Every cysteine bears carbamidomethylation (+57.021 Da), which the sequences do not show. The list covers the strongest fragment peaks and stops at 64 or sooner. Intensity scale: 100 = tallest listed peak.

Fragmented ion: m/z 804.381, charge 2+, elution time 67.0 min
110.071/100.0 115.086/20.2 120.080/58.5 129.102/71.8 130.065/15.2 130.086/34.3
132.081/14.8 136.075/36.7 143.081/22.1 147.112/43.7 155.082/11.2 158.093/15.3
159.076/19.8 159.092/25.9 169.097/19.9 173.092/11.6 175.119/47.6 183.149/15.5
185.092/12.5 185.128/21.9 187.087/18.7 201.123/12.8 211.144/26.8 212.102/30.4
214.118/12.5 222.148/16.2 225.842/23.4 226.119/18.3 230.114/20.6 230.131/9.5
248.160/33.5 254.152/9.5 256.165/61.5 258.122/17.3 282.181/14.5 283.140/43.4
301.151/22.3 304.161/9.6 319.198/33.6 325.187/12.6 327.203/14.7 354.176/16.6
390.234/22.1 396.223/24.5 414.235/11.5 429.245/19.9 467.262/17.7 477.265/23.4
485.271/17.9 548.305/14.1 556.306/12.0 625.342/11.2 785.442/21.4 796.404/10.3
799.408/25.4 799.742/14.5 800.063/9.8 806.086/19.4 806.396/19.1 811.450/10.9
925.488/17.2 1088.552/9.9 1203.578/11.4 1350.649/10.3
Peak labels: y1 +R (175.119), y2 +E (304.161), y5 +HAI (625.342), y7 +SV (811.450), y8 +N (925.488), y9 +Y (1088.552), y10 +D (1203.578), y11 +F (1350.649), b2 +AW (258.122), y1-NH3 (158.093), a2 (230.131), internal NSV-H2O (283.140), internal NSV (301.151), imm(H) (110.071), imm(F) (120.080), imm(Y) (136.075), imm(W) (159.092)
Likeliest peptide: AWFDYNSVHAIER
How sure: high
Intensity explained: 32%
Bond coverage: 8 of 12
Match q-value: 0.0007
Species: Homo sapiens
Precursor neutral mass: 1606.747 Da
Residues the ladder does not order: A1-W2, S7-V8, H9-I11

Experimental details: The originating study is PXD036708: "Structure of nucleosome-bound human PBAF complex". The sample was obtained from Homo sapiens. Conditions of this sample: strain: Expi293F; material: purified recombinant PBAF complex bound to acetylated nucleosome; treatment: DSS cross-linking with ADP-BeF3. Proteins were subjected to digestion with trypsin. Spectra from Q Exactive, fragmentation method HCD.